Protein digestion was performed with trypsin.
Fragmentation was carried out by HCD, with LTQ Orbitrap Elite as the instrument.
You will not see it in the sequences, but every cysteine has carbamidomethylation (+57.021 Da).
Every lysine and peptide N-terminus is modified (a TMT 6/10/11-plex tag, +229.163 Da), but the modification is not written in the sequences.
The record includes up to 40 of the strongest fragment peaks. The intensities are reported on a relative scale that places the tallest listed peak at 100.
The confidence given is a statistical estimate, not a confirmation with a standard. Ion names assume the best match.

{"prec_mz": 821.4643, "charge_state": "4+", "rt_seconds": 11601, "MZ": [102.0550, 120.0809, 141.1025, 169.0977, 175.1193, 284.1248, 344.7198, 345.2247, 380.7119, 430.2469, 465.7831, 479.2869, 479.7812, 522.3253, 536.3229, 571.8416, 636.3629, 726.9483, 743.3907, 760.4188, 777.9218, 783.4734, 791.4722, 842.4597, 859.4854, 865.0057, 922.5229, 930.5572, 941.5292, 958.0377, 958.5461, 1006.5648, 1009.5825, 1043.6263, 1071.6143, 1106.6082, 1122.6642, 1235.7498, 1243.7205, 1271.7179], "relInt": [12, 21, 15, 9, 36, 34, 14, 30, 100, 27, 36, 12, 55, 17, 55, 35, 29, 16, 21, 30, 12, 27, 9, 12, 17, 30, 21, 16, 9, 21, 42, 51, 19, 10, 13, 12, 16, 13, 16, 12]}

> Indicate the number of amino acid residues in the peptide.
Residue count: 28.

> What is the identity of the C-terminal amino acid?
The residue is arginine (R).

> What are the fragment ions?
175.1193: y1 +R, 345.2247: y3 +GL, 783.4734: y7, 726.9483: y13²⁺, 791.4722: y14²⁺ +E, 865.0057: y15²⁺ +F, 922.5229: y16²⁺ +D, 958.0377: y17²⁺ +A, 1006.5648: y18²⁺ +P, 1106.6082: y20²⁺ +AE, 760.4188: b5, 380.7119: b5²⁺, 859.4854: b6 +V, 430.2469: b6²⁺, 958.5461: b7 +V, 479.7812: b7²⁺, 536.3229: b8²⁺ +L, 571.8416: b9²⁺ +A, 1271.7179: b10 +E, 636.3629: b10²⁺, 777.9218: b13²⁺ +PAD, 1009.5825: y9-NH3, 1122.6642: y10-NH3, 1235.7498: y11-NH3, 743.3907: b5-NH3, 842.4597: b6-NH3, 941.5292: b7-NH3, 930.5572: a7, 1243.7205: a10, 141.1025: internal-PA-CO, 169.0977: internal-PA, 284.1248: internal-PAD, 102.0550: imm. E, 120.0809: imm. F

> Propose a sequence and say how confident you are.
TRTGDVVLAEPADFESLLLSRPVLEGLR (0.99)